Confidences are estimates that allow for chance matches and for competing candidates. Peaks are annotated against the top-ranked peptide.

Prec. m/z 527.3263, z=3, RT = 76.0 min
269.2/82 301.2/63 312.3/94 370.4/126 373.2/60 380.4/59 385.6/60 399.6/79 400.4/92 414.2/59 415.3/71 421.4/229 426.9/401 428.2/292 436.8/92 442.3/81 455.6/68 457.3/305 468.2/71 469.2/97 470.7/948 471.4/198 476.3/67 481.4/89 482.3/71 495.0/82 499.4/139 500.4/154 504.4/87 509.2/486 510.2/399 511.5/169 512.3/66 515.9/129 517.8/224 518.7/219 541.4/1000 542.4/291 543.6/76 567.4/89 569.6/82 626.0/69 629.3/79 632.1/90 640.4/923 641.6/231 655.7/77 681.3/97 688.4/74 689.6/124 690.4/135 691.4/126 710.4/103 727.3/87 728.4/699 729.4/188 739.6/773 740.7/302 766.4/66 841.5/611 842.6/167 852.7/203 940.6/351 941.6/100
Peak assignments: y5 (541.4) | y6 (640.4) | y7 (739.6) | y7²⁺ (370.4) | y8 (852.7) | y8²⁺ (426.9) | y9²⁺ (476.3) | y12²⁺ (626.0) | y13²⁺ (690.4) | b6 (629.3) | b7 (728.4) | b8 (841.5) | b8²⁺ (421.4) | b9 (940.6) | b9²⁺ (470.7) | b7-H2O (710.4) | b10-H2O²⁺ (511.5) | y5 iso1 (542.4) | y6 iso1 (641.6) | b7 iso1 (729.4) | y7 iso1 (740.7) | b8 iso1 (842.6) | b9 iso1 (941.6)
Best candidate: LSEELGVIVVPIIAK, 0.99
Mods: none
Calculated mass: 1578.9596 Da
Intensity explained: 62%
Bond coverage: 7 of 14
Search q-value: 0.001
From protein: Ferrous iron transport protein B (feoB2, Q180B7)
Taxon: Clostridioides difficile

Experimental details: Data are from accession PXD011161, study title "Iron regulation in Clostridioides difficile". This one is from Clostridioides difficile 050-P50-2011. Cells lysed by sonication in urea/thiourea/CHAPS buffer, acetone precipitation, SDS-PAGE with lanes cut into 10 slices, in-gel trypsin digestion; nanoLC (self-packed C18, 80 min acetic acid/acetonitrile gradient) on an Orbitrap Elite. Sample details: material: cells (cytoplasmic proteome); genotype: wild type; treatment: high iron; dose: 15 µM iron; time: exponential growth phase; medium: Clostridium difficile minimal medium (CDMM). Digestion was done with trypsin. How were the spectra acquired? On LTQ Orbitrap Elite, using CID. Fragment masses are of low resolution, good to about 0.5 m/z.